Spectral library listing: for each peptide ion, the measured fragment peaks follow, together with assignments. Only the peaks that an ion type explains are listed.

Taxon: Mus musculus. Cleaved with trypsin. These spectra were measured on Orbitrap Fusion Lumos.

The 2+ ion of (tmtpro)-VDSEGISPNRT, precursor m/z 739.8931
212.103 = 7 (int PN), 259.140 = 4 (y2-NH3), 276.166 = 3 (y2), 305.214 = 13 (whole tag), 373.183 = 7 (y3-NH3)
376.287 = 12 (a1), 389.130 = 3 (int DSEG), 404.283 = 21 (b1), 470.235 = 25 (y4-NH3), 519.309 = 29 (b2)
557.268 = 14 (y5-NH3), 574.294 = 11 (y5), 606.342 = 8 (b3), 687.377 = 3 (y6), 707.390 = 3 (a4)
727.375 = 3 (y7-NH3), 735.384 = 15 (b4), 744.400 = 45 (y7), 792.405 = 28 (b5), 873.442 = 6 (y8)
877.494 = 9 (a6), 905.489 = 17 (b6), 942.464 = 4 (y9-H2O), 960.473 = 100 (y9), 964.526 = 2 (a7)
974.506 = 5 (b7-H2O), 992.520 = 18 (b7), 1058.476 = 4 (y10-NH3), 1075.499 = 22 (y10), 1359.717 = 8 (b10)
Chance of being right: 0.99

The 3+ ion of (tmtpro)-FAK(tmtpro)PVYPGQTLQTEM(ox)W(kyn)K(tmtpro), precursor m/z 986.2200
283.139 = 16 (int PGQ), 305.214 = 39 (whole tag), 384.188 = 6 (int PGQT), 424.287 = 11 (a1), 451.319 = 66 (y1)
452.282 = 31 (b1), 497.271 = 7 (int PGQTL), 504.345 = 8 (int AK(tmtpro)), 523.319 = 24 (b2), 624.366 = 14 (y2-NH3)
625.328 = 5 (int PGQTLQ), 641.393 = 27 (y2), 700.466 = 4 (int AK(tmtpro)PV), 724.429 = 27 (y3-CH4SO), 788.426 = 10 (y3)
853.471 = 19 (y4-CH4SO), 917.469 = 7 (y4), 927.624 = 20 (a3), 954.517 = 32 (y5-CH4SO), 955.620 = 100 (b3)
1018.515 = 15 (y5), 1052.672 = 8 (b4), 1082.576 = 15 (y6-CH4SO), 1123.746 = 37 (a5), 1146.572 = 8 (y6)
1151.740 = 74 (b5), 1195.659 = 10 (y7-CH4SO), 1286.809 = 31 (a6), 1296.706 = 6 (y8-CH4SO), 1314.804 = 88 (b6)
1360.713 = 4 (y8), 1468.877 = 7 (b8), 1568.943 = 6 (a9), 1578.839 = 22 (y11-CH4SO), 1596.936 = 16 (b9)
1642.837 = 8 (y11), 1679.973 = 10 (b10-H2O), 1697.985 = 14 (b10), 1741.899 = 5 (y12-CH4SO), 1793.059 = 4 (b11-H2O)
1811.064 = 6 (b11), 1938.021 = 5 (y14-CH4SO), 1939.129 = 5 (b12)
Chance of being right: 0.90

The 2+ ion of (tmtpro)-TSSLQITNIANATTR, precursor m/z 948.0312
175.119 = 54 (y1), 259.140 = 11 (y2-NH3), 276.166 = 15 (y2), 305.214 = 54 (whole tag), 377.214 = 13 (y3)
378.267 = 17 (a1), 406.262 = 75 (b1), 448.251 = 17 (y4), 493.293 = 27 (b2), 545.268 = 16 (y5-NH3)
552.331 = 12 (a3), 562.297 = 15 (y5), 580.326 = 48 (b3), 633.331 = 30 (y6), 665.415 = 20 (a4)
675.399 = 15 (b4-H2O), 693.411 = 50 (b4), 746.416 = 19 (y7), 821.469 = 100 (b5), 843.435 = 11 (y8-NH3)
860.459 = 24 (y8), 934.554 = 35 (b6), 961.506 = 41 (y9), 1017.591 = 12 (b7-H2O), 1035.601 = 22 (b7)
1074.588 = 32 (y10), 1149.642 = 14 (b8), 1202.646 = 26 (y11), 1315.734 = 12 (y12), 1316.735 = 43 (b10-NH3)
1402.759 = 12 (y13), 1489.794 = 20 (y14)
Chance of being right: 0.99

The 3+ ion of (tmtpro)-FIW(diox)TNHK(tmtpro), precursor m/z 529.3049
110.071 = 53 (H immonium), 120.081 = 4 (F immonium), 305.214 = 30 (whole tag), 402.239 = 3 (y4^2+), 424.288 = 10 (a1)
451.320 = 100 (y1), 452.283 = 55 (b1), 523.300 = 5 (p-H2O^3+), 537.372 = 5 (a2), 565.367 = 40 (b2)
588.379 = 79 (y2), 685.395 = 11 (y3-NH3), 702.421 = 11 (y3), 755.440 = 7 (a3), 783.436 = 27 (b3)
786.443 = 8 (y4-NH3), 803.469 = 8 (y4), 856.489 = 5 (a4), 866.473 = 5 (b4-H2O), 884.483 = 13 (b4)
970.531 = 8 (a5), 980.507 = 3 (b5-H2O), 998.524 = 28 (b5), 1004.512 = 15 (y5-NH3), 1021.537 = 6 (y5)
1134.622 = 10 (y6)
Chance of being right: 0.90

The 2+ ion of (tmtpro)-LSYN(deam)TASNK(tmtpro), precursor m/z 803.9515
273.119 = 13 (int ASN), 305.214 = 85 (whole tag), 390.304 = 45 (a1), 418.298 = 77 (b1), 451.320 = 44 (y1)
505.330 = 53 (b2), 565.362 = 28 (y2), 640.398 = 19 (a3), 650.382 = 11 (b3-H2O), 652.394 = 36 (y3)
668.394 = 24 (b3), 723.432 = 32 (y4), 783.419 = 100 (b4), 824.479 = 99 (y5), 884.468 = 24 (b5)
939.504 = 57 (y6), 955.504 = 16 (b6), 1102.568 = 14 (y7), 1156.576 = 12 (b8), 1189.599 = 31 (y8)
Chance of being right: 0.99

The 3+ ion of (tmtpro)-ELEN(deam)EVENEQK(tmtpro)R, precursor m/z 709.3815
175.119 = 100 (y1), 305.214 = 96 (whole tag), 368.244 = 19 (y3^2+), 406.260 = 19 (a1), 434.257 = 79 (b1)
547.341 = 36 (b2), 590.394 = 20 (y2-NH3), 676.385 = 53 (b3), 725.880 = 16 (y9^2+), 790.402 = 27 (y10^2+)
791.411 = 90 (b4), 920.454 = 71 (b5), 978.564 = 80 (y5), 1019.522 = 29 (b6), 1107.606 = 45 (y6)
1148.563 = 23 (b7), 1206.676 = 23 (y7), 1335.718 = 94 (y8), 1450.748 = 34 (y9), 1579.784 = 24 (y10)
1692.875 = 42 (y11)
Chance of being right: 0.99